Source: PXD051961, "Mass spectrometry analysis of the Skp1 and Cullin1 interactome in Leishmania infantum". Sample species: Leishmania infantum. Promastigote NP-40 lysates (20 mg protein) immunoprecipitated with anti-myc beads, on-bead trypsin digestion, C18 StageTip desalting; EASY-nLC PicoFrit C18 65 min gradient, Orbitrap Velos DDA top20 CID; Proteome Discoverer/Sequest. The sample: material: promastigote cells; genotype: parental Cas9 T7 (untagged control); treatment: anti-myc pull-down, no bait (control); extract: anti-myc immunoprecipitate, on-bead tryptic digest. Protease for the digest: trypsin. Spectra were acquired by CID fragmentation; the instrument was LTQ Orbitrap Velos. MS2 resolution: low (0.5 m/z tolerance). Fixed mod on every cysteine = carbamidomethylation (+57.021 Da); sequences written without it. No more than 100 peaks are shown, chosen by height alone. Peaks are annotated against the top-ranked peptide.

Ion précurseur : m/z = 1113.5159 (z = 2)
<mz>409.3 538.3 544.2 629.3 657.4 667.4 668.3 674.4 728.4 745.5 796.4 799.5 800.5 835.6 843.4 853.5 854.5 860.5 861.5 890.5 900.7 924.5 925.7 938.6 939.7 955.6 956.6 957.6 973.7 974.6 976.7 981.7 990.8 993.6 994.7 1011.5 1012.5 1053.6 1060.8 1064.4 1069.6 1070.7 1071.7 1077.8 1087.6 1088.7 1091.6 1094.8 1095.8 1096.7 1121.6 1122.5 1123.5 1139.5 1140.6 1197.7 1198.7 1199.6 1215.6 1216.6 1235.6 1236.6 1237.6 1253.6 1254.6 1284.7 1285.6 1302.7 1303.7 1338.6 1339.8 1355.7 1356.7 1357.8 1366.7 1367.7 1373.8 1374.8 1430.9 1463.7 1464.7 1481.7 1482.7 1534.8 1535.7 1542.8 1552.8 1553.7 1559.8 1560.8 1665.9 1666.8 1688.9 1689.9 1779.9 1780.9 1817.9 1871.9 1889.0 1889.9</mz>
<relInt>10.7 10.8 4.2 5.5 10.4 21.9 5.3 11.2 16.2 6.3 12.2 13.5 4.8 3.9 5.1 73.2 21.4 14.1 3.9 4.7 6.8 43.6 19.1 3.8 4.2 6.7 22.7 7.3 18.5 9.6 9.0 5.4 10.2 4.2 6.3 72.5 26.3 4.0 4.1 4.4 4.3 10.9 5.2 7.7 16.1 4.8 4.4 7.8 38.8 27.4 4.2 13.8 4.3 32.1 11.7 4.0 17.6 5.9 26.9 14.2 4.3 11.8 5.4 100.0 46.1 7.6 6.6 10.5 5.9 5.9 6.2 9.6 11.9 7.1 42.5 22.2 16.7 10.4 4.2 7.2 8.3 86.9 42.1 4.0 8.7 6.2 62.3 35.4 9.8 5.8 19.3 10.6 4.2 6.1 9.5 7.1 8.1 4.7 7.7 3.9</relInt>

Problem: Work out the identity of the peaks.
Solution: {"1253.6": "y11", "1481.7": "y13", "853.5": "y7", "1011.5": "y9", "1552.8": "y14", "1254.6": "y11 isotope", "924.5": "y8", "1366.7": "y12", "1482.7": "y13 isotope", "1553.7": "y14 isotope", "1139.5": "y10", "1215.6": "b11", "1012.5": "y9 isotope", "956.6": "b9-NH3", "1367.7": "y12 isotope", "667.4": "y5", "854.5": "y7 isotope", "1665.9": "y15", "925.7": "y8 isotope", "973.7": "b9", "1198.7": "b11-NH3", "1373.8": "b13", "728.4": "b7-NH3", "1087.6": "b10", "1216.6": "b11 isotope", "860.5": "b8", "1122.5": "y10-NH3", "796.4": "y6", "1356.7": "b13-NH3", "1236.6": "y11-NH3", "1140.6": "y10 isotope", "674.4": "b6", "1070.7": "b10-NH3", "538.3": "y4", "409.3": "y3", "1666.8": "y15 isotope", "1302.7": "b12", "657.4": "b6-NH3", "1374.8": "b13 isotope", "990.8": "y18^2+", "1559.8": "b15", "1355.7": "b13-H2O", "974.6": "b9 isotope", "1779.9": "y16", "1535.7": "y14-NH3", "1464.7": "y13-NH3", "1817.9": "b17", "1889.0": "b18", "1284.7": "b12-H2O", "957.6": "b9-NH3 isotope", "1463.7": "y13-H2O", "1780.9": "y16 isotope", "1357.8": "b13-NH3 isotope", "955.6": "b9-H2O", "745.5": "b7", "1542.8": "b15-NH3", "1303.7": "b12 isotope", "1199.6": "b11-NH3 isotope", "1560.8": "b15 isotope", "1237.6": "y11-NH3 isotope", "668.3": "y5 isotope", "1071.7": "b10-NH3 isotope", "843.4": "b8-NH3", "1088.7": "b10 isotope", "1871.9": "b18-NH3", "890.5": "y16^2+", "1235.6": "y11-H2O", "1069.6": "b10-H2O", "1123.5": "y10-NH3 isotope", "544.2": "b5-NH3", "1688.9": "b16", "1121.6": "y10-H2O", "1430.9": "b14", "1197.7": "b11-H2O", "1534.8": "y14-H2O", "861.5": "b8 isotope", "1889.9": "b18 isotope"}

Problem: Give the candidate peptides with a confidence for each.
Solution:
- VFEANLADLNQSAGEEEAYR	confident, 99%

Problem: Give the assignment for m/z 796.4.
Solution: m/z 796.4 corresponds to y6, i.e. the last 6 residues (EEEAYR), charge 1+.

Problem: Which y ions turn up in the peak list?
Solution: y3, y4, y5, y6, y7, y8, y9, y10, y11, y12, y13, y14, y15, y16 and y18.

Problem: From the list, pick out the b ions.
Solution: b6, b7, b8, b9, b10, b11, b12, b13, b14, b15, b16, b17 and b18.

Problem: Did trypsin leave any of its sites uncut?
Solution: Missed sites: 0.